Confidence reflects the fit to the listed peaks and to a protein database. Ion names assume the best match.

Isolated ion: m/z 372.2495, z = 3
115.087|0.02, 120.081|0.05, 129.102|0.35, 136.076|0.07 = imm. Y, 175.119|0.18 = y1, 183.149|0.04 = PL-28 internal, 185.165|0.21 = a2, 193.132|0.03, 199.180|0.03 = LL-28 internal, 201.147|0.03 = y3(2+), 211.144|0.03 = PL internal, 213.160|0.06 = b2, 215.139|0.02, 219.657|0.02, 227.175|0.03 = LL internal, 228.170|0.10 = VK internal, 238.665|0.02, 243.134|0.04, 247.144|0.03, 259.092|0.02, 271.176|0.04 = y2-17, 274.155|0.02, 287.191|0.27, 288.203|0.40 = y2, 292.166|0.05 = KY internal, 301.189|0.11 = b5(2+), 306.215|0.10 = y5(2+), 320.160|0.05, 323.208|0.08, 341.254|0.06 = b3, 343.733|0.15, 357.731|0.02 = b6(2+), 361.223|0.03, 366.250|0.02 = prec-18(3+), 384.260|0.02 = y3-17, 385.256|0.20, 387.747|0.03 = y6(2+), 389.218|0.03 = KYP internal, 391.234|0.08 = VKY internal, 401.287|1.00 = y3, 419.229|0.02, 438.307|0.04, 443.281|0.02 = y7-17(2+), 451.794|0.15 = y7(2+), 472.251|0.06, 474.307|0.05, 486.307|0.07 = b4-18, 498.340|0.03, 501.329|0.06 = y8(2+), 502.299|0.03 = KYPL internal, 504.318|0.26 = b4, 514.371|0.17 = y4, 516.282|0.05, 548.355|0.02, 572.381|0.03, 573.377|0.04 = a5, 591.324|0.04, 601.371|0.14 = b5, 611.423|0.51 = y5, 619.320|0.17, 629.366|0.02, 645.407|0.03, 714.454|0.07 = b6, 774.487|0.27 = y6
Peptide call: LVKYPLLLR
Reliability: 99%
Competing matches: none
PTMs: none
Calculated mass: 1113.7274 Da
Observed mass: 1113.727 Da
Order not fixed by the main ion series: none

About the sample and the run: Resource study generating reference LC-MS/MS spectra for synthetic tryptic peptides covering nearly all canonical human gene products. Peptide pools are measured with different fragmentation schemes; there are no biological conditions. The sample: run type: standard. Fragmented by HCD. No biological sample was used; the peptides were synthesised.